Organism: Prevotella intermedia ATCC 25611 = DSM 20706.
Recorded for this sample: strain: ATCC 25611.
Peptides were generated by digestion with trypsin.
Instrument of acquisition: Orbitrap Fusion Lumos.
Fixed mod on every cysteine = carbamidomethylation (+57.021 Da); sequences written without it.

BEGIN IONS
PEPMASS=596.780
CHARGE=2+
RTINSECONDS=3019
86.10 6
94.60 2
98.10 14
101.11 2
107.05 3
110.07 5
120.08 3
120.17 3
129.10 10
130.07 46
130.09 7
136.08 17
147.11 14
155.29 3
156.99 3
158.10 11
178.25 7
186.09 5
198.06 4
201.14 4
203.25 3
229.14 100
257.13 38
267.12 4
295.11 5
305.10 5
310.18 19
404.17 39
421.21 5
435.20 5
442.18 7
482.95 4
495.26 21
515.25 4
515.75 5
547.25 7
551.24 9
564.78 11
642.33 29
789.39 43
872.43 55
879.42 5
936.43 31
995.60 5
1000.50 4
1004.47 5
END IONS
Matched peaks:
98.10	a1
101.11	immonium K
120.08	immonium F
129.10	y1-18
130.09	y1-17
136.08	immonium Y
147.11	y1
186.09	internal-GQ
229.14	a2
257.13	b2
267.12	internal-M[+15.9949]F-28
295.11	internal-M[+15.9949]F
310.18	y2
404.17	b3
421.21	y3-17
442.18	internal-M[+15.9949]FF
495.26	y4
551.24	b4
564.78	prec-64(2+)
642.33	y5
789.39	y6
872.43	y7-64
936.43	y7
Putative peptide: [+26.0157]-VMM[+15.9949]FFGQYK (confidence 0.85)
PTMs: an acetaldehyde adduct on the N-terminus and oxidation on M3 | Calculated mass: 1191.5457 Da | Cleavages seen: 6 of 8 | Residues whose order the peaks leave open: V1-M2, G6-Q7